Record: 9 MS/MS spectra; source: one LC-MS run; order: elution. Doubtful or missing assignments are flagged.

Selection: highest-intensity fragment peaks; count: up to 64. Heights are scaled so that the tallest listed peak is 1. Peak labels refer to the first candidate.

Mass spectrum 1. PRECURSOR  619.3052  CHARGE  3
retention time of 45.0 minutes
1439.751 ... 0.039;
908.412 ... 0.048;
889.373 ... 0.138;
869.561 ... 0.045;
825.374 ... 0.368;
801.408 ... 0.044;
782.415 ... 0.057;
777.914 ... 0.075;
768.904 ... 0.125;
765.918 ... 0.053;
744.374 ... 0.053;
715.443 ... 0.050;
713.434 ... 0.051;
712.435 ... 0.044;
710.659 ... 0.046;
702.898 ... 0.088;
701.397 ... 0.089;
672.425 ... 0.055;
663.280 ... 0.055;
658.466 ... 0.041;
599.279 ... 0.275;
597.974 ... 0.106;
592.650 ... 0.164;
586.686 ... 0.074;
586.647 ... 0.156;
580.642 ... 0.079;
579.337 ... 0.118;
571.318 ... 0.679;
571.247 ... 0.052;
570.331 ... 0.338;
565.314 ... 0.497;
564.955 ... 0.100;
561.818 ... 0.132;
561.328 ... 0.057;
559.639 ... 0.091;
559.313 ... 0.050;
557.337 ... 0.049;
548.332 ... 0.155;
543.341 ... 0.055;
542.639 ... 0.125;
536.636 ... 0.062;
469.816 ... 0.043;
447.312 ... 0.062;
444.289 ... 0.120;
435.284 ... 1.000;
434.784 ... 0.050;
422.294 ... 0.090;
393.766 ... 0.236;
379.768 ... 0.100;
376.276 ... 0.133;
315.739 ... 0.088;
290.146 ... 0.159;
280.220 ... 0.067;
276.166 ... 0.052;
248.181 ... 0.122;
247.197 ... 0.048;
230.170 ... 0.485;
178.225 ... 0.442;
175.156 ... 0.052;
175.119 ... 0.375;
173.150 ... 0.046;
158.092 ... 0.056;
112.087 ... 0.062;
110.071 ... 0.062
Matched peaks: [(435.28, "b4-H3PO4^2"), (230.17, "tag ion"), (175.12, "y1"), (825.37, "y7-CH4SO"), (599.28, "y5-CH4SO"), (393.77, "b3^2"), (290.15, "y2"), (586.65, "precursor-H3PO4^3"), (548.33, "b6-H3PO4^2"), (889.37, "y7"), (597.97, "precursor-CH4SO^3"), (112.09, "imm(R-NH3)"), (158.09, "y1-NH3"), (663.28, "y5"), (869.56, "b4-H3PO4"), (658.47, "b2")]
Possible peptides: {"(+229.16)-K(+229.16)AQT(+79.97)PEPM(+15.99)EDR": "99%"}
Modifications: a TMT 6/10/11-plex tag on the N-terminus, a TMT 6/10/11-plex tag on K1, phosphorylation on T4 and oxidation on M8
Elemental formula: C69[13C]8H129N18[15N]2O28PS
Calculated monoisotopic mass: 1854.8953 Da
Backbone bonds with an ion: 6 of 10
Species: Mus musculus

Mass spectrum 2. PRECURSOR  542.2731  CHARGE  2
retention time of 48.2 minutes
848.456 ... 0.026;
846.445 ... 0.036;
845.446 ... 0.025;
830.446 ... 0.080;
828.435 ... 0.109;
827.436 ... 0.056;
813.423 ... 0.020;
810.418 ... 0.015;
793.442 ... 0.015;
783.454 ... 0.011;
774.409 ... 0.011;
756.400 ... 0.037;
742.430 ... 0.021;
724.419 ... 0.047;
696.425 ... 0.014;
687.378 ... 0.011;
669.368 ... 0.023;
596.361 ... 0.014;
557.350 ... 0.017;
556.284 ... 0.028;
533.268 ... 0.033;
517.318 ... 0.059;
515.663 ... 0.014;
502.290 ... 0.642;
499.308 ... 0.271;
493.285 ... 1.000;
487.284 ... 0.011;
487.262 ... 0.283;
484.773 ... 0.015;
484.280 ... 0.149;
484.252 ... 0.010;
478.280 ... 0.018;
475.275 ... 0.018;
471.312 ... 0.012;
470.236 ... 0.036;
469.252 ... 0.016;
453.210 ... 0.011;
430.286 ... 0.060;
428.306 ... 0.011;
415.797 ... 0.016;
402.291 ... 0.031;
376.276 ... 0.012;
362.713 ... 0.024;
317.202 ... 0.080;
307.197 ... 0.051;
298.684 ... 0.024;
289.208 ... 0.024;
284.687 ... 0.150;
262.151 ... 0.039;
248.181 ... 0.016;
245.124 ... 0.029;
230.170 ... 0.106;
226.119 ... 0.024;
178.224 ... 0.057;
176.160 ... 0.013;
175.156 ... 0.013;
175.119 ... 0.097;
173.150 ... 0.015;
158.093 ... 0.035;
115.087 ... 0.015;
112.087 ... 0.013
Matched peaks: [(493.29, "precursor-H3PO4^2"), (487.26, "y4"), (499.31, "b3-H3PO4"), (230.17, "tag ion"), (175.12, "y1"), (317.20, "b1"), (430.29, "b2"), (724.42, "b5-H3PO4"), (262.15, "y2"), (470.24, "y4-NH3"), (158.09, "y1-NH3"), (533.27, "precursor-H2O^2"), (402.29, "a2"), (245.12, "y2-NH3"), (556.28, "y5-H3PO4"), (226.12, "PQ internal"), (289.21, "a1"), (669.37, "y6-H3PO4"), (469.25, "y4-H2O"), (596.36, "b4-H3PO4"), (112.09, "imm(R-NH3)")]
Possible peptides: {"(+229.16)-SLS(+79.97)PQSR": "95%"}
Modifications: a TMT 6/10/11-plex tag on the N-terminus and phosphorylation on S3
Elemental formula: C39[13C]4H76N12[15N]O17P
Calculated monoisotopic mass: 1082.5324 Da
Backbone bonds with an ion: 5 of 6

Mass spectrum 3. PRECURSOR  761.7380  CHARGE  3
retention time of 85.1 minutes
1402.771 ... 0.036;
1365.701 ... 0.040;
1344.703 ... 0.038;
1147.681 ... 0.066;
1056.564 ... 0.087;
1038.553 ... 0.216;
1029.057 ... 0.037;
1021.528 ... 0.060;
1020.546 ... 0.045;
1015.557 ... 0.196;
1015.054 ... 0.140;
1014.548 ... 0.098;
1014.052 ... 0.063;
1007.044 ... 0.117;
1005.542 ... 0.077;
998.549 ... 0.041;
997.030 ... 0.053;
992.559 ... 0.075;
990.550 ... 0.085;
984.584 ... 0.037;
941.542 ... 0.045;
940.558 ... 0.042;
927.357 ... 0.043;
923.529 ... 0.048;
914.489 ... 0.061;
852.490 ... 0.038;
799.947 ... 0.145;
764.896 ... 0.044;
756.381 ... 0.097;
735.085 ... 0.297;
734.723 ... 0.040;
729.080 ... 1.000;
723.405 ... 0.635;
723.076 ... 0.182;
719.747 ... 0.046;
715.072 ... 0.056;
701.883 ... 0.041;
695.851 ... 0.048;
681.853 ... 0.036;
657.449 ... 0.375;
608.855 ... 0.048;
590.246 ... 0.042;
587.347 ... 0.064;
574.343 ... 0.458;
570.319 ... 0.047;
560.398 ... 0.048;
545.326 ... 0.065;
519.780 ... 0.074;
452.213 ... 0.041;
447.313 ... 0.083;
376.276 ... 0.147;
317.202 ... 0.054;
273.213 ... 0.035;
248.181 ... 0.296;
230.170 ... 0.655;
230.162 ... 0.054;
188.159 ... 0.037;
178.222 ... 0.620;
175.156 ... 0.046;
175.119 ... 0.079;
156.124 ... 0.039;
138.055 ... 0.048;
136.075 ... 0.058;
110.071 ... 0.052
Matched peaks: [(729.08, "precursor-H3PO4^3"), (230.17, "tag ion"), (574.34, "y8^2"), (657.45, "y4"), (1038.55, "b8-H3PO4"), (376.28, "y1"), (799.95, "y13-H3PO4^2"), (447.31, "y2"), (519.78, "b8-H3PO4^2"), (1147.68, "y8"), (587.35, "b3"), (136.08, "imm(Y)"), (317.20, "b1"), (560.40, "y3"), (923.53, "b7-H3PO4"), (570.32, "b3-NH3"), (764.90, "b12-H3PO4^2"), (701.88, "y11-H3PO4^2"), (852.49, "b6-H3PO4"), (1402.77, "y11-H3PO4")]
Possible peptides: {"(+229.16)-SNRPVS(+79.97)ADGNYRPLAK(+229.16)": "99%"}
Modifications: a TMT 6/10/11-plex tag on the N-terminus, phosphorylation on S6 and a TMT 6/10/11-plex tag on K16
Elemental formula: C90[13C]8H162N27[15N]2O31P
Calculated monoisotopic mass: 2282.1938 Da
Backbone bonds with an ion: 7 of 15
Species: Mus musculus

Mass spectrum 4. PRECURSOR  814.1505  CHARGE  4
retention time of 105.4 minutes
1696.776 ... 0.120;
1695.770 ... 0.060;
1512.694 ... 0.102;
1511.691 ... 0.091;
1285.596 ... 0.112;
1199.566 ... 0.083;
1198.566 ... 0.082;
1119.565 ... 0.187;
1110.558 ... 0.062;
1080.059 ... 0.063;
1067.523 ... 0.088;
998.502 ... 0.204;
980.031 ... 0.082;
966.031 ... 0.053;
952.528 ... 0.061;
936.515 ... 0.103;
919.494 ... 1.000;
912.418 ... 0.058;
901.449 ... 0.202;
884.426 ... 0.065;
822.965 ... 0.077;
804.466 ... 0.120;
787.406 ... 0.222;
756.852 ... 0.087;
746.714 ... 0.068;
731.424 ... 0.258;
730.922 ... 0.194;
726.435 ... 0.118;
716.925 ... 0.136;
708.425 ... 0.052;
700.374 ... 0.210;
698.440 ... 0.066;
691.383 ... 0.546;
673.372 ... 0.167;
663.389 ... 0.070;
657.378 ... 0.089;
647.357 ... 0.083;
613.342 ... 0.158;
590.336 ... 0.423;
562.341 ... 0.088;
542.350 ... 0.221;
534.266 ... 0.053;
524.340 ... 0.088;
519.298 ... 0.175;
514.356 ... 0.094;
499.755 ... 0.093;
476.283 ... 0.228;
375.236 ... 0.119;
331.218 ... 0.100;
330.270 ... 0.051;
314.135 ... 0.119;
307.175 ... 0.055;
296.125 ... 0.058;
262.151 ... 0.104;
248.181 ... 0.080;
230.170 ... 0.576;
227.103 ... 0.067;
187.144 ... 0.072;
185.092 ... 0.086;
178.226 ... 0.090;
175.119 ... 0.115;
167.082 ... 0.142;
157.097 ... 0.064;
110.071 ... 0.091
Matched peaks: [(919.49, "b7"), (230.17, "tag ion"), (691.38, "b5"), (590.34, "b4"), (731.42, "b10^2 isotope"), (476.28, "y4"), (787.41, "y7"), (542.35, "PSK(+229.16) internal"), (700.37, "y6"), (998.50, "y9"), (901.45, "y8"), (730.92, "b10^2"), (519.30, "b3"), (673.37, "b5-H2O"), (613.34, "y5"), (167.08, "PS-H2O internal"), (804.47, "b6"), (1696.78, "y16-H3PO4 isotope"), (375.24, "y3"), (314.14, "SPE internal"), (726.44, "PSK(+229.16)PS internal"), (175.12, "y1"), (1285.60, "y12-H3PO4"), (262.15, "y2"), (1512.69, "y14-H3PO4 isotope"), (331.22, "b1"), (499.76, "y9^2"), (110.07, "imm(H)"), (1511.69, "y14-H3PO4"), (657.38, "DPSK(+229.16) internal"), (1067.52, "y10-H3PO4"), (562.34, "a4"), (524.34, "PSK(+229.16)-H2O internal"), (185.09, "PS internal"), (1199.57, "y11-H3PO4 isotope"), (1198.57, "y11-H3PO4"), (822.97, "b12^2"), (663.39, "a5"), (227.10, "PE internal"), (884.43, "y8-NH3"), (157.10, "PS-CO internal"), (1695.77, "y16-H3PO4"), (296.13, "SPE-H2O internal"), (307.18, "y5^2"), (534.27, "y10-H3PO4^2")]
Possible peptides: {"(+229.16)-TSTATIDPSK(+229.16)PSPESMS(+79.97)PNSSHTLSR": "99%"}
Modifications: a TMT 6/10/11-plex tag on the N-terminus, a TMT 6/10/11-plex tag on K10 and phosphorylation on S17
Elemental formula: C127[13C]8H224N35[15N]2O51PS
Calculated monoisotopic mass: 3252.5739 Da
Backbone bonds with an ion: 17 of 25
Species: Mus musculus

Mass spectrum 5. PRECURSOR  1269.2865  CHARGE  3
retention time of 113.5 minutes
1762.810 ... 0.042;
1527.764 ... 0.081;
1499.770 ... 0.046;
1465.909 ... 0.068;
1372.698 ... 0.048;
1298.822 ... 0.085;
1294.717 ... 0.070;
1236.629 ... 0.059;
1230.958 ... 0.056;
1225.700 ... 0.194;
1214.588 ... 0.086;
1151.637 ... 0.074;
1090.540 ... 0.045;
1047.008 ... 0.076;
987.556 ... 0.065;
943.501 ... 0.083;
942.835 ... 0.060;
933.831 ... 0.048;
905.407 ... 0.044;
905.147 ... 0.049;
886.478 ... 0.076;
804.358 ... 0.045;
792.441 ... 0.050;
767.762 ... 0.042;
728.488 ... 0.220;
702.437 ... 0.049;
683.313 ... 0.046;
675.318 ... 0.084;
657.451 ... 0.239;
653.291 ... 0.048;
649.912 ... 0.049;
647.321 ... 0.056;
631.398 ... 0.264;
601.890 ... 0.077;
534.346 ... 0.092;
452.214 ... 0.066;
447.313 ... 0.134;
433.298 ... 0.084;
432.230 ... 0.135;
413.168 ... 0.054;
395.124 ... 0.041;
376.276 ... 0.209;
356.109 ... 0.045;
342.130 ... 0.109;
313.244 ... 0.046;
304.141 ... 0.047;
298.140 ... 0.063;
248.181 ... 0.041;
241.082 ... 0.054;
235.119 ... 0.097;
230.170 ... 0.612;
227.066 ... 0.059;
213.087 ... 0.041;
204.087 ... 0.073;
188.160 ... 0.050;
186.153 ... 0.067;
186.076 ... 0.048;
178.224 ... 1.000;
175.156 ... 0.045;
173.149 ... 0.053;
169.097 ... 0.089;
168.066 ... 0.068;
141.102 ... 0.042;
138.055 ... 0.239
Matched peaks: [(230.17, "tag ion"), (657.45, "y4"), (728.49, "y5"), (376.28, "y1"), (1225.70, "y10"), (432.23, "b2"), (447.31, "y2"), (1214.59, "b9-NH3"), (675.32, "b4"), (1527.76, "b12"), (1047.01, "b18^2"), (1294.72, "y11-H3PO4"), (1236.63, "precursor-H3PO4^3"), (647.32, "a4"), (413.17, "EDAP internal"), (1499.77, "a12"), (804.36, "b5"), (905.41, "b6")]
Possible peptides: {"(+229.16)-SDNEETLGRPAQPPNAGESPHS(+79.97)PGVEDAPIAK(+229.16)": "85%", "something unlisted": "15%"}
Modifications: a TMT 6/10/11-plex tag on the N-terminus, phosphorylation on S22 and a TMT 6/10/11-plex tag on K32
Elemental formula: C153[13C]8H256N43[15N]2O59P
Calculated monoisotopic mass: 3804.8362 Da
Backbone bonds with an ion: 11 of 31
Species: Mus musculus

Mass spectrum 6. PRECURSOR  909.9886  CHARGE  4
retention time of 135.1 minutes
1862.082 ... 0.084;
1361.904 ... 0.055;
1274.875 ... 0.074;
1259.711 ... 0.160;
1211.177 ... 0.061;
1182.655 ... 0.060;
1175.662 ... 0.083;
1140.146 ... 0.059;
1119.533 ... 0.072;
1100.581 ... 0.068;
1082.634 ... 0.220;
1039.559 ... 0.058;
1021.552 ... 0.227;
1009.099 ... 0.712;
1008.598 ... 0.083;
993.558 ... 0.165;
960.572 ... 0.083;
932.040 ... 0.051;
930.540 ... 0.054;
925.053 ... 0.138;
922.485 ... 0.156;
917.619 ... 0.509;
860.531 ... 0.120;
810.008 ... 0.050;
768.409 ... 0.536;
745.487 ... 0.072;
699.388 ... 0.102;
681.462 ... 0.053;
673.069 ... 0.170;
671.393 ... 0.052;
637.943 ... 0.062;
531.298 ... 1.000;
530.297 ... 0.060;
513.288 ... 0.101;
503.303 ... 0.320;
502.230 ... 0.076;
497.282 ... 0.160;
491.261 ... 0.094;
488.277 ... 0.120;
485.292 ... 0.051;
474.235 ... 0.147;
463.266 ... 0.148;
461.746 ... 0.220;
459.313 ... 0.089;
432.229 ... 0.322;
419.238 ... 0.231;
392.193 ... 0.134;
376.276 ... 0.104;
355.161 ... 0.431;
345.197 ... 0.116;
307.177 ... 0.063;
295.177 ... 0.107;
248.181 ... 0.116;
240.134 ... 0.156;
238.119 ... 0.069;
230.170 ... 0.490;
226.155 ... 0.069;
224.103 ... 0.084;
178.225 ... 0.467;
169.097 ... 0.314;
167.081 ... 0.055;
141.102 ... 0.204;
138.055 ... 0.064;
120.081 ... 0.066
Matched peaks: [(531.30, "b3"), (1009.10, "y12^2"), (768.41, "b6-H3PO4"), (917.62, "y4"), (230.17, "tag ion"), (355.16, "PAAD internal"), (432.23, "b2"), (503.30, "a3"), (169.10, "PA internal"), (1021.55, "b9-H3PO4"), (1082.63, "y13^2"), (141.10, "PA-CO internal"), (673.07, "y12^3"), (1259.71, "y17^2"), (922.49, "b8-H3PO4"), (240.13, "PAA internal"), (925.05, "y10^2"), (860.53, "y9^2"), (345.20, "b1"), (376.28, "y1"), (699.39, "b5"), (513.29, "b3-H2O"), (459.31, "y4^2"), (1175.66, "y15^2"), (960.57, "y11^2"), (502.23, "PAADF internal"), (1274.88, "y5"), (1119.53, "b9"), (745.49, "y7^2"), (120.08, "imm(F)"), (637.94, "y5^2"), (1211.18, "y16^2"), (1140.15, "y14^2"), (1361.90, "y6"), (681.46, "y6^2"), (671.39, "a5"), (810.01, "y8^2")]
Possible peptides: {"(+229.16)-DSVPAS(+79.97)PGVPAADFPAETEQSK(+229.16)PSK(+229.16)K(+229.16)": "99%"}
Modifications: a TMT 6/10/11-plex tag on the N-terminus, phosphorylation on S6, a TMT 6/10/11-plex tag on K22, a TMT 6/10/11-plex tag on K25 and a TMT 6/10/11-plex tag on K26
Elemental formula: C147[13C]16H263N34[15N]4O52P
Calculated monoisotopic mass: 3635.9259 Da
Backbone bonds with an ion: 19 of 25
Species: Mus musculus

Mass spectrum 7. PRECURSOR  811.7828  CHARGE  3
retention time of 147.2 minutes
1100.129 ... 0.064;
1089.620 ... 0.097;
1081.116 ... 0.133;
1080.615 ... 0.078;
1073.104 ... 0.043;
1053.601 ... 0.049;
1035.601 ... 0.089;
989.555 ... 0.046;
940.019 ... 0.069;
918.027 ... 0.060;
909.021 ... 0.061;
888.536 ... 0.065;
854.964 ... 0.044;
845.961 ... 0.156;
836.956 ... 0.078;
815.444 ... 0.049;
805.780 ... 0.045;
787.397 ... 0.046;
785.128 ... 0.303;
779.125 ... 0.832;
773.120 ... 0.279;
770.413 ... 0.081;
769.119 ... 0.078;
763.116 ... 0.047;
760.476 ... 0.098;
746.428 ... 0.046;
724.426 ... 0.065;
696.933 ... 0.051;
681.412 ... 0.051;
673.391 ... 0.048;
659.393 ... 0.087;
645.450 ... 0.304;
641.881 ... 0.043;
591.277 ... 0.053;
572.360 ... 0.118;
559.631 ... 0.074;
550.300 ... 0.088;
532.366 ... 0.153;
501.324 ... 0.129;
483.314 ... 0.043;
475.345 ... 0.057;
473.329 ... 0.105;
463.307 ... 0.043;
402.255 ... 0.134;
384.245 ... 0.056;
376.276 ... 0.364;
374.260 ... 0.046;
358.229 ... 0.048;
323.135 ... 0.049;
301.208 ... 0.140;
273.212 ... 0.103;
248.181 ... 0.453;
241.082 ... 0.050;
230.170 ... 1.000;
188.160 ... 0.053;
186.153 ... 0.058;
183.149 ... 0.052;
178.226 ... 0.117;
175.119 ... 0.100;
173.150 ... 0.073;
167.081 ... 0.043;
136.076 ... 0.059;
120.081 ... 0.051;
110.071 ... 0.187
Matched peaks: [(230.17, "tag ion"), (779.13, "precursor-H3PO4^3"), (376.28, "y1"), (645.45, "y4"), (845.96, "b12-H3PO4^2"), (532.37, "y3"), (301.21, "b1"), (402.26, "b2"), (501.32, "b3"), (572.36, "b4"), (473.33, "a3"), (273.21, "a1"), (760.48, "y5"), (1035.60, "y7"), (659.39, "b5"), (724.43, "b10-H3PO4^2"), (888.54, "y6"), (918.03, "y13-H3PO4^2"), (475.35, "y2"), (384.25, "b2-H2O"), (696.93, "y8^2"), (120.08, "imm(F)"), (815.44, "b7-H3PO4"), (374.26, "a2"), (746.43, "b6"), (805.78, "precursor-H2O^3"), (483.31, "b3-H2O")]
Possible peptides: {"(+229.16)-ATVASSS(+79.97)QK(+229.16)FQDLGVK(+229.16)": "80%", "(+229.16)-ATVASS(+79.97)SQK(+229.16)FQDLGVK(+229.16)": "15%"}
Species: Mus musculus

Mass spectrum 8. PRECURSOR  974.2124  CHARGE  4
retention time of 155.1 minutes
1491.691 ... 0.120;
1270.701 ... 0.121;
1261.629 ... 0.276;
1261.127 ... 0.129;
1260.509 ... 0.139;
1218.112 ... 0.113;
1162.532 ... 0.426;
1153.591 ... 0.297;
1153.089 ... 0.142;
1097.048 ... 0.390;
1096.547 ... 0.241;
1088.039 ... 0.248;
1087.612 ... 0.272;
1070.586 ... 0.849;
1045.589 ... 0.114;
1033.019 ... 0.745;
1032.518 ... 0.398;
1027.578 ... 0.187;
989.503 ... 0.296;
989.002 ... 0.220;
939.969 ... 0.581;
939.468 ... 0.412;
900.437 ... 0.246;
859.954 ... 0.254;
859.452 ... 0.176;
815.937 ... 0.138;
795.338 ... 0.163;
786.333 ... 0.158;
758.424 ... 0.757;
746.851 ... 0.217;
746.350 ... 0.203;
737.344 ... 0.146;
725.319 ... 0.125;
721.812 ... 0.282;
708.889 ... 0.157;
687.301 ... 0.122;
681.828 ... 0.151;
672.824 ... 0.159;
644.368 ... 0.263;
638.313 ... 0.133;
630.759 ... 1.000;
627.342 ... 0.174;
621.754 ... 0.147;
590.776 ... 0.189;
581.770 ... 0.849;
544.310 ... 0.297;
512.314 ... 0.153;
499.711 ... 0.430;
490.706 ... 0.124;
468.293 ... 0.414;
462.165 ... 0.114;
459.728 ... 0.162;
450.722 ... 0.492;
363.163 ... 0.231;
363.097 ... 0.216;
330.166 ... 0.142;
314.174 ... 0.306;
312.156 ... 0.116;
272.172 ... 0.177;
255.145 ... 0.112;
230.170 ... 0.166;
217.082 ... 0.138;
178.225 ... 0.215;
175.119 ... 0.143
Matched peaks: [(630.76, "b9^2"), (581.77, "b9-H3PO4^2"), (1070.59, "y9-NH3"), (758.42, "y13^2"), (1033.02, "y18^2 isotope"), (939.97, "y16^2 isotope"), (450.72, "b7-H3PO4^2"), (499.71, "b7^2"), (1162.53, "b9-H3PO4"), (468.29, "y4"), (939.47, "y16^2"), (1032.52, "y18^2"), (1097.05, "y19^2 isotope"), (314.17, "b4-H3PO4^2"), (1153.59, "y20^2 isotope"), (544.31, "y9^2"), (989.50, "y17^2 isotope"), (721.81, "b11-H2O^2"), (1261.63, "y22^2 isotope"), (1087.61, "y9"), (644.37, "y11^2"), (859.95, "y15^2 isotope"), (1088.04, "y19-NH3^2"), (900.44, "b7-H3PO4"), (1096.55, "y19^2"), (363.16, "b4^2"), (989.00, "y17^2"), (746.85, "b12-H3PO4^2 isotope"), (363.10, "C(+57.02)SD internal"), (746.35, "b12-H3PO4^2"), (272.17, "y2"), (859.45, "y15^2"), (627.34, "b4-H3PO4"), (230.17, "tag ion"), (795.34, "b12^2"), (786.33, "b12-H2O^2"), (708.89, "y12^2"), (512.31, "b3-H3PO4"), (681.83, "b11-H3PO4^2"), (621.75, "b9-H2O^2"), (175.12, "y1"), (1153.09, "y20^2"), (330.17, "ISE internal"), (1260.51, "b9"), (217.08, "SE internal"), (815.94, "y14^2"), (638.31, "b10-H3PO4^2"), (1261.13, "y22^2"), (725.32, "b4"), (490.71, "b7-H2O^2"), (687.30, "b10^2"), (1270.70, "y11-NH3"), (1491.69, "b12-H3PO4"), (312.16, "ISE-H2O internal"), (462.17, "VC(+57.02)SD internal"), (255.15, "y2-NH3")]
Possible peptides: {"(+229.16)-RGS(+79.97)DASDFDISEIQSVC(+57.02)SDVETVPQTHRPVPR": "99%"}
Modifications: a TMT 6/10/11-plex tag on the N-terminus, phosphorylation on S3 and carbamidomethylation on C17
Elemental formula: C157[13C]4H259N47[15N]O60PS
Calculated monoisotopic mass: 3892.8254 Da
Backbone bonds with an ion: 18 of 31
Species: Mus musculus

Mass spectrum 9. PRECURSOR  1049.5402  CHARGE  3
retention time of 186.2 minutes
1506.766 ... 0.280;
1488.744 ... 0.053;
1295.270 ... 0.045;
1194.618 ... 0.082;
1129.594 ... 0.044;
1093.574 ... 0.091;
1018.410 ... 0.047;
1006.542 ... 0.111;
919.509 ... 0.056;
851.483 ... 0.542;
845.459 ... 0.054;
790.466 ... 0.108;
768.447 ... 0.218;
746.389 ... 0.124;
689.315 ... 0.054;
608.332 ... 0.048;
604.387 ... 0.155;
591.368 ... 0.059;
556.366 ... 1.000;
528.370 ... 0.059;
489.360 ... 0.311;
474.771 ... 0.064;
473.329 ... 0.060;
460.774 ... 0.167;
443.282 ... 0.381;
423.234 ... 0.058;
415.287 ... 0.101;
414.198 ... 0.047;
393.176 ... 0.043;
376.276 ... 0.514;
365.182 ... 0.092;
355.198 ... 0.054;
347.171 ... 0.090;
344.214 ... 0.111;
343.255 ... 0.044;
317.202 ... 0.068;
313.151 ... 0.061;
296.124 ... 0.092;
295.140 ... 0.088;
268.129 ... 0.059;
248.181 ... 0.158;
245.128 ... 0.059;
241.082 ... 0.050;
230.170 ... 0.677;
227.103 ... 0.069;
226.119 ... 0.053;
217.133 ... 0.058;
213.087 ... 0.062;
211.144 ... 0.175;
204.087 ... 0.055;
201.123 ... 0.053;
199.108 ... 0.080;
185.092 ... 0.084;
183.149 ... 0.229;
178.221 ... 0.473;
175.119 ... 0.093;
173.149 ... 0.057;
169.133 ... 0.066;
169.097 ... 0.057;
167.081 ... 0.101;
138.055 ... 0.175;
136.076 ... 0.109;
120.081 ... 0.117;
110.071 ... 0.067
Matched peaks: [(556.37, "b3"), (230.17, "tag ion"), (851.48, "b6-H3PO4"), (376.28, "y1"), (443.28, "b2"), (489.36, "y2"), (1506.77, "y11"), (183.15, "IP-CO internal"), (768.45, "b5"), (211.14, "IP internal"), (604.39, "y3"), (1006.54, "y6"), (344.21, "b1"), (790.47, "y4"), (415.29, "a2"), (167.08, "PS-H2O internal"), (1093.57, "y7"), (295.14, "PSQ-H2O internal"), (185.09, "PS internal"), (1194.62, "y8"), (199.11, "TP internal"), (213.09, "PD internal"), (313.15, "PSQ internal"), (528.37, "a3"), (919.51, "y5"), (1488.74, "y11-H2O"), (414.20, "PSQT internal")]
Possible peptides: {"(+229.16)-NVIPDT(+79.97)PPSTPLVPSQTSSEWDIK(+229.16)": "95%"}
Modifications: a TMT 6/10/11-plex tag on the N-terminus, phosphorylation on T6 and a TMT 6/10/11-plex tag on K24
Elemental formula: C132[13C]8H223N30[15N]2O47P
Calculated monoisotopic mass: 3145.5990 Da
Backbone bonds with an ion: 13 of 23
Species: Mus musculus

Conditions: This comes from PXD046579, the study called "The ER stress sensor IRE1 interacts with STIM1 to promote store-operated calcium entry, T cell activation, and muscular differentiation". The sample material stems from Mus musculus. Phosphoproteomic comparison of IRE1 knockout mouse embryonic fibroblasts with knockout cells re-expressing HA-tagged IRE1, grown in 25 mM glucose medium. Biological replicates of both genotypes were TMT-labelled, pooled and analysed in a single multiplexed run after phosphopeptide enrichment. Lysis, trypsin digestion, TMT labelling, pooling, Fe-NTA phosphopeptide enrichment; nanoLC C18 180 min gradient on Orbitrap Fusion Lumos, DDA with HCD MS2 in Orbitrap. Experimental condition: strain: mouse embryonic fibroblasts; material: cells; medium: 25 mM glucose medium; extract: Fe-NTA phosphopeptide enrichment; mixed genotypes: IRE1 knockout and IRE1 knockout with IRE1-HA re-expression. Protease for the digest: trypsin. Instrument: Orbitrap Fusion Lumos; fragmentation: HCD.